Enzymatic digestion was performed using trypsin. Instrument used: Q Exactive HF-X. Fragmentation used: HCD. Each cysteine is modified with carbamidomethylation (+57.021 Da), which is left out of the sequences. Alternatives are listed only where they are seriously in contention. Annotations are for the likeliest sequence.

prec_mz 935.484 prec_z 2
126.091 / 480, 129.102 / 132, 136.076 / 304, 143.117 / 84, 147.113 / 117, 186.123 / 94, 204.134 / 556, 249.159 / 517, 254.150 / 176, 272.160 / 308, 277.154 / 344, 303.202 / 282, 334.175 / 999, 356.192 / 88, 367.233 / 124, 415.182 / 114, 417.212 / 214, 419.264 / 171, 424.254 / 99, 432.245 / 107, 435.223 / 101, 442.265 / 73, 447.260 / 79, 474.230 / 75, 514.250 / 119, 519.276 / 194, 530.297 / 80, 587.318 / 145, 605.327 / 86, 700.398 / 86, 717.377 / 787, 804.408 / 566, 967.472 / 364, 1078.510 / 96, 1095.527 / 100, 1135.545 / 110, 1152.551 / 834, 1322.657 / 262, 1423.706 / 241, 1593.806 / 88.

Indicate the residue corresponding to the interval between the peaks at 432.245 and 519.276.
The spacing comes out at 87.031. That corresponds to serine (S), residue mass 87.032.

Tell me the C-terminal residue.
That is lysine (K).

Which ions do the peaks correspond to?
126.091 immonium K(ac)-NH3, 129.102 y1-H2O+, 136.076 immonium Y, 143.117 immonium K(ac), 147.113 y1+, 186.123 y2-H2O+, 204.134 y2+, 249.159 a2+, 254.150 int(TK(ac)-H2O), 272.160 int(TK(ac)), 277.154 b2+, 303.202 y3+, 334.175 b3+, 356.192 int(K(ac)GQ), 415.182 int(PTSE), 419.264 a4+, 432.245 y4+, 435.223 int(YGLT), 442.265 int(GLTK(ac)), 447.260 b4+, 514.250 int(PTSEV), 519.276 y5+, 530.297 b5-H2O+, 700.398 b6-H2O+, 717.377 y7+, 804.408 y8+, 967.472 y9+, 1078.510 y10-NH3+, 1095.527 y10+, 1152.551 y11+, 1322.657 y12+, 1423.706 y13+, 1593.806 y15+

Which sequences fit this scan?
1) IYGLTK(ac)GQYSPTSEVGK 99%

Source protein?
Oxidoreductase (SCO4594, Q9F2W7), residues 138 to 154 (not unique: other genes encoding it, 1).